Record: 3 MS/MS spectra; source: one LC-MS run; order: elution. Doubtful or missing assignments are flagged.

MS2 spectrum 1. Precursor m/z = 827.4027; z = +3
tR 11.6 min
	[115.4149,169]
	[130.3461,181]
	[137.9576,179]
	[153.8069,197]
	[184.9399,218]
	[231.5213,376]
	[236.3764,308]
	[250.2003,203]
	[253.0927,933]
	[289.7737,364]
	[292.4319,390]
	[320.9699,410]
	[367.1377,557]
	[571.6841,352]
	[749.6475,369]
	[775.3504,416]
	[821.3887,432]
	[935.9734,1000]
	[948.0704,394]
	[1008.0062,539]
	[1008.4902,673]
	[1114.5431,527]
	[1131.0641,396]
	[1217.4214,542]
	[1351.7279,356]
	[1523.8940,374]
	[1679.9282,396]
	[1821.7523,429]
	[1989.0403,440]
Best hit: DHNVGSPPKSPTHASPQHTQTEK, 60%
Marked peaks:
	[115.4149,169] = n/a
	[130.3461,181] = n/a
	[137.9576,179] = n/a
	[153.8069,197] = n/a
	[184.9399,218] = n/a
	[231.5213,376] = n/a
	[236.3764,308] = n/a
	[250.2003,203] = n/a
	[253.0927,933] = b2
	[289.7737,364] = n/a
	[292.4319,390] = n/a
	[320.9699,410] = n/a
	[367.1377,557] = b3
	[571.6841,352] = n/a
	[749.6475,369] = n/a
	[775.3504,416] = n/a
	[821.3887,432] = precursor-H2O+++
	[935.9734,1000] = y17++
	[948.0704,394] = n/a
	[1008.0062,539] = y19++
	[1008.4902,673] = n/a
	[1114.5431,527] = y21++
	[1131.0641,396] = n/a
	[1217.4214,542] = n/a
	[1351.7279,356] = n/a
	[1523.8940,374] = n/a
	[1679.9282,396] = n/a
	[1821.7523,429] = n/a
	[1989.0403,440] = n/a

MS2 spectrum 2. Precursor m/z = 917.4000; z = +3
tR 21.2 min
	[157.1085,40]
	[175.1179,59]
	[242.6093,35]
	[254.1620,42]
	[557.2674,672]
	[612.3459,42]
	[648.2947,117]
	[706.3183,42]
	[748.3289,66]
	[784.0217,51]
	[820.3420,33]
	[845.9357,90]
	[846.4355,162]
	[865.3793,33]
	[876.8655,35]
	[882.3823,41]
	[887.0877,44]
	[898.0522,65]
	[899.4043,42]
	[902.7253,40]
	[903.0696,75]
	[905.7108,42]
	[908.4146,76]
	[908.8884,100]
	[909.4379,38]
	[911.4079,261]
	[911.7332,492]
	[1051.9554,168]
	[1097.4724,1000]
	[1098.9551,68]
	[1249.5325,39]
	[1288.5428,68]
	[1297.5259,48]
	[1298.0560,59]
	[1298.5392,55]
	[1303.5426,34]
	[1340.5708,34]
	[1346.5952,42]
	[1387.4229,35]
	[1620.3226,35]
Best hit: RPSTDPQPC(cam)SERGPYC(cam)VDENTER, 90%
Chemical formula: C110H172N36O43S2
Monoisotopic mass: 2749.1820 Da
Intensity explained: 68%
Bond coverage: 7 of 22
Order not fixed by the main ion series: S3-D5, P6-E11, G13-D18, E19-E22
Marked peaks:
	[157.1085,40] = y1-H2O
	[175.1179,59] = y1
	[242.6093,35] = n/a
	[254.1620,42] = b2
	[557.2674,672] = b5
	[612.3459,42] = n/a
	[648.2947,117] = y5
	[706.3183,42] = b12++
	[748.3289,66] = y12++
	[784.0217,51] = n/a
	[820.3420,33] = n/a
	[845.9357,90] = n/a
	[846.4355,162] = n/a
	[865.3793,33] = n/a
	[876.8655,35] = n/a
	[882.3823,41] = n/a
	[887.0877,44] = n/a
	[898.0522,65] = n/a
	[899.4043,42] = n/a
	[902.7253,40] = n/a
	[903.0696,75] = n/a
	[905.7108,42] = n/a
	[908.4146,76] = n/a
	[908.8884,100] = n/a
	[909.4379,38] = n/a
	[911.4079,261] = precursor-H2O+++
	[911.7332,492] = precursor-NH3+++
	[1051.9554,168] = b18++
	[1097.4724,1000] = y18++
	[1098.9551,68] = n/a
	[1249.5325,39] = n/a
	[1288.5428,68] = b22++
	[1297.5259,48] = y22++
	[1298.0560,59] = n/a
	[1298.5392,55] = n/a
	[1303.5426,34] = n/a
	[1340.5708,34] = n/a
	[1346.5952,42] = n/a
	[1387.4229,35] = n/a
	[1620.3226,35] = n/a

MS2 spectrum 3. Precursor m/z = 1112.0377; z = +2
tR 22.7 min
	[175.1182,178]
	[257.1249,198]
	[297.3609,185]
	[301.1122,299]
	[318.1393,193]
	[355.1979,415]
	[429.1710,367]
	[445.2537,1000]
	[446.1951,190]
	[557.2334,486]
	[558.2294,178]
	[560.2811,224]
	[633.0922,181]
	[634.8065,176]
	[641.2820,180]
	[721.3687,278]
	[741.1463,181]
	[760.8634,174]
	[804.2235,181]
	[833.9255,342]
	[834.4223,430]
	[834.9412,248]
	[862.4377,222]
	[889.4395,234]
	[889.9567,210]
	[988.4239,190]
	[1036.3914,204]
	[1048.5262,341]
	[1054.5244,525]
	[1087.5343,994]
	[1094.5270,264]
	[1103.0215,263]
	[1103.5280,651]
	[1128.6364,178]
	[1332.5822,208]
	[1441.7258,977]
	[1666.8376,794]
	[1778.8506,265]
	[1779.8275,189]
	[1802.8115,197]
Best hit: DGQQQPQPEKPESTLDGAAAR, 90%
Chemical formula: C91H147N29O36
Monoisotopic mass: 2222.0564 Da
Intensity explained: 68%
Bond coverage: 9 of 20
Order not fixed by the main ion series: G2-Q3, P6-Q7, P8-K10, P11-L15, G17-A20
Marked peaks:
	[175.1182,178] = y1
	[257.1249,198] = internal QQ
	[297.3609,185] = n/a
	[301.1122,299] = b3
	[318.1393,193] = n/a
	[355.1979,415] = internal PEK
	[429.1710,367] = b4
	[445.2537,1000] = y5
	[446.1951,190] = n/a
	[557.2334,486] = b5
	[558.2294,178] = n/a
	[560.2811,224] = y6
	[633.0922,181] = n/a
	[634.8065,176] = n/a
	[641.2820,180] = n/a
	[721.3687,278] = y14++
	[741.1463,181] = n/a
	[760.8634,174] = n/a
	[804.2235,181] = n/a
	[833.9255,342] = y16++
	[834.4223,430] = y16++ isotope
	[834.9412,248] = n/a
	[862.4377,222] = n/a
	[889.4395,234] = y17-NH3++
	[889.9567,210] = n/a
	[988.4239,190] = n/a
	[1036.3914,204] = n/a
	[1048.5262,341] = n/a
	[1054.5244,525] = y20++
	[1087.5343,994] = y11
	[1094.5270,264] = n/a
	[1103.0215,263] = precursor-H2O++
	[1103.5280,651] = precursor-NH3++
	[1128.6364,178] = n/a
	[1332.5822,208] = n/a
	[1441.7258,977] = y14
	[1666.8376,794] = y16
	[1778.8506,265] = b16
	[1779.8275,189] = n/a
	[1802.8115,197] = n/a

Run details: Sample details: run type: standard. Fragment ions were generated by HCD. The peptides are synthetic standards.